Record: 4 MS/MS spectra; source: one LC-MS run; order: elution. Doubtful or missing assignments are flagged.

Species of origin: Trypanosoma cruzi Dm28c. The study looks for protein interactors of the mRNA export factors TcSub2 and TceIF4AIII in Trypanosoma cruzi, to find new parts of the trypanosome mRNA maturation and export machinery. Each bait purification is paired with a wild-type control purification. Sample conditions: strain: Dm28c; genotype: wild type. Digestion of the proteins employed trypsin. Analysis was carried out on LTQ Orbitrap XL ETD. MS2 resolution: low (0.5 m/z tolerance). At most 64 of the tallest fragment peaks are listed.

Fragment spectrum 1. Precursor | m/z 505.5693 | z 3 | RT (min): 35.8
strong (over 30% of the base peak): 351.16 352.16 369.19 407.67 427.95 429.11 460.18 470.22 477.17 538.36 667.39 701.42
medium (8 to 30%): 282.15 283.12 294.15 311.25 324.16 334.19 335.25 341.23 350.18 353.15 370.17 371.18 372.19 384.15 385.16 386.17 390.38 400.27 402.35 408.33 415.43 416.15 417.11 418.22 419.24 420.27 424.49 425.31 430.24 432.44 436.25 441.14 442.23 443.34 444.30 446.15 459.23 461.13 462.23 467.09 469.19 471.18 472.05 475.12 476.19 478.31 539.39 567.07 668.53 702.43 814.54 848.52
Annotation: 390.38 y3; 667.39 y5; 814.54 y6; 407.67 y6²⁺; 538.36 b5; 701.42 b6; 351.16 b6²⁺; 848.52 b7; 539.39 b5+i; 668.53 y5+i; 702.43 b6+i
Best hit: HIDTAYFYNNEK
ID confidence: moderate, 75%
Measured neutral mass: 1513.686 Da

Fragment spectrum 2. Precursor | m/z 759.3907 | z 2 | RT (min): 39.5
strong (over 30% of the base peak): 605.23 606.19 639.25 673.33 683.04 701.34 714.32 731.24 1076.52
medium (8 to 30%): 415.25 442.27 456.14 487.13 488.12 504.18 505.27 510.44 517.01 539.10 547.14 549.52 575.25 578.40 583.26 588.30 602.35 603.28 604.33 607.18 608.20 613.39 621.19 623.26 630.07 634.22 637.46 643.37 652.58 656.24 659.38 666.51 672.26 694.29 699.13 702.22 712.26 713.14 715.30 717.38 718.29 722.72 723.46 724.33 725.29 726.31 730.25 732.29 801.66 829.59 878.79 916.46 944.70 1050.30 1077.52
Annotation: 588.30 y6; 701.34 y7; 829.59 y9; 916.46 y10; 1076.52 y11; 442.27 b4; 602.35 b5; 672.26 b6-NH3; 702.22 y7+i; 1077.52 y11+i
Best hit: TINIC(cam)SGALNNAAAK
ID confidence: low, 55%
Measured neutral mass: 1516.767 Da

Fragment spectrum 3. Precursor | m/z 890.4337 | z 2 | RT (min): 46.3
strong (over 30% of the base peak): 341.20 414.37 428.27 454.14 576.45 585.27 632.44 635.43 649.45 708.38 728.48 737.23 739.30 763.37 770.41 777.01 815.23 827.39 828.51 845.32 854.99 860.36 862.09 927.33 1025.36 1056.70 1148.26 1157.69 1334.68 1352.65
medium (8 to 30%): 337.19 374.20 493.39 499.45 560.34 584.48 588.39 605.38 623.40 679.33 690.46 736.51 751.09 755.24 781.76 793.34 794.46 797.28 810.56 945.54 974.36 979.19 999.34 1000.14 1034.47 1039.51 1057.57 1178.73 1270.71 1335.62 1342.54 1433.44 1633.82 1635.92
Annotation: 428.27 y4; 499.45 y5; 728.48 y7; 827.39 y8; 999.34 y10; 1056.70 y11; 1157.69 y12; 862.09 y17²⁺; 623.40 b6; 1352.65 b14; 1633.82 b17; 810.56 y8-NH3; 1039.51 y11-NH3; 1270.71 y13-H2O; 605.38 b6-H2O; 763.37 b8-H2O; 1034.47 b11-H2O; 1334.68 b14-H2O; 1057.57 y11+i
Best hit: GYTVAMTGDGVNDAPALK
ID confidence: very high, 99%
Modified residues: none
Monoisotopic mass: 1778.8509 Da
Measured neutral mass: 1778.853 Da
Stretches of unproven order: Y2-M6, D9-G10, N12-D13, P15-L17

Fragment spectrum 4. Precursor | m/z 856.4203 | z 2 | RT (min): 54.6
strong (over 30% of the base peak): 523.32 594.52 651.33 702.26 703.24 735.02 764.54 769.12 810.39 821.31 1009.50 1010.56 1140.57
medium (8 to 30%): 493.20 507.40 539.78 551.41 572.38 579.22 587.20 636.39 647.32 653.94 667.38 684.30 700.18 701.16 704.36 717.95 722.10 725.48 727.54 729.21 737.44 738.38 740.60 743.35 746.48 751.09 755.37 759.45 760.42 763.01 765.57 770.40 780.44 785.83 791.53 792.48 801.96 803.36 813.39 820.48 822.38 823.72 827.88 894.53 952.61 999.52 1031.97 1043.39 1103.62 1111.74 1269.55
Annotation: 523.32 y5; 594.52 y6; 651.33 y7; 764.54 y8; 952.61 y10; 1009.50 y11; 1140.57 y12; 1269.55 y13; 572.38 b5; 765.57 y8+i
Best hit: LTDLEMGSTLGAGSFGR
ID confidence: very high, 99%
Modified residues: none
Monoisotopic mass: 1710.8247 Da
Measured neutral mass: 1710.826 Da
Stretches of unproven order: L1-L4, S8-T9, G13-R17